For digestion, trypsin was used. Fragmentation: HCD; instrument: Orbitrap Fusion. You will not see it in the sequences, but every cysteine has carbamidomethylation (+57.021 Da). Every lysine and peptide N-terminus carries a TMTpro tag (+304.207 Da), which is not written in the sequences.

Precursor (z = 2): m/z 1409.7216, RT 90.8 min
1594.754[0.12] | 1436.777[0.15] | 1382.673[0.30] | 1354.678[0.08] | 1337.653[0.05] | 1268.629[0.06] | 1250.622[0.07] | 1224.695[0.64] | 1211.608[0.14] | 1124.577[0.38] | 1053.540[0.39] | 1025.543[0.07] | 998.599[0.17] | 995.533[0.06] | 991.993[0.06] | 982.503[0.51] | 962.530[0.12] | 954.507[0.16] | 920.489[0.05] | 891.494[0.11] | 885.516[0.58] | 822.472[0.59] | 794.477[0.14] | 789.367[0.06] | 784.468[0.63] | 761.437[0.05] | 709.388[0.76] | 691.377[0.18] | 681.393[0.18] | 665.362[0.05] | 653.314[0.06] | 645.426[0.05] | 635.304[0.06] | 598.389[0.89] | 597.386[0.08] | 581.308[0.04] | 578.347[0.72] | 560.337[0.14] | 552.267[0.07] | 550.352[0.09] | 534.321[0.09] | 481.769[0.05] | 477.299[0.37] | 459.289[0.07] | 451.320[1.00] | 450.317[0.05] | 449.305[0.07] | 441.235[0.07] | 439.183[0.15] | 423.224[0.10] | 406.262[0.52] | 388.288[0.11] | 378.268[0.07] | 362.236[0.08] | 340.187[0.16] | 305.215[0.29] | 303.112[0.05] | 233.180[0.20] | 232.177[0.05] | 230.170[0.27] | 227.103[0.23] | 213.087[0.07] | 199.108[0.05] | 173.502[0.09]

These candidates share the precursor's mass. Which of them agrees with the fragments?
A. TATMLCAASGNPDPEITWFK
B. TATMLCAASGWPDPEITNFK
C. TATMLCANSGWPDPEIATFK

A, that is, TATMLCAASGNPDPEITWFK. Counting the matched b and y ions gives 19 for A, 12 for B and 11 for C.

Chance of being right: 99%
Fragment matches: 451.320 [y1+]; 598.389 [y2+]; 709.388 [b4+]; 578.347 [b3+]; 1224.695 [y7+]; 784.468 [y3+]; 822.472 [b5+]; 885.516 [y4+]; 406.262 [b1+]; 982.503 [b6+]; 1053.540 [b7+]; 1124.577 [b8+]; 477.299 [b2+]; 1382.673 [b11+]; 305.215 [tag ion]; 227.103 [internal PE]; 681.393 [a4+]; 691.377 [b4-H2O+]; 998.599 [y5+]; 954.507 [a6+]; 340.187 [internal PEI]; 439.183 [internal PDPE]; 1436.777 [y9+]; 560.337 [b3-H2O+]; 1211.608 [b9+]; 794.477 [a5+]; 1594.754 [b13+]; 550.352 [a3+]; 1354.678 [a11+]; 552.267 [internal PDPEI]; 213.087 [internal PD]; 378.268 [a1+]; 441.235 [internal PEIT]; 449.305 [a2+]; 1025.543 [a7+]; 1250.622 [b10-H2O+]; 459.289 [b2-H2O+]; 653.314 [internal PDPEIT]; 1268.629 [b10+]; 199.108 [internal PE-CO]; 303.112 [internal CAA]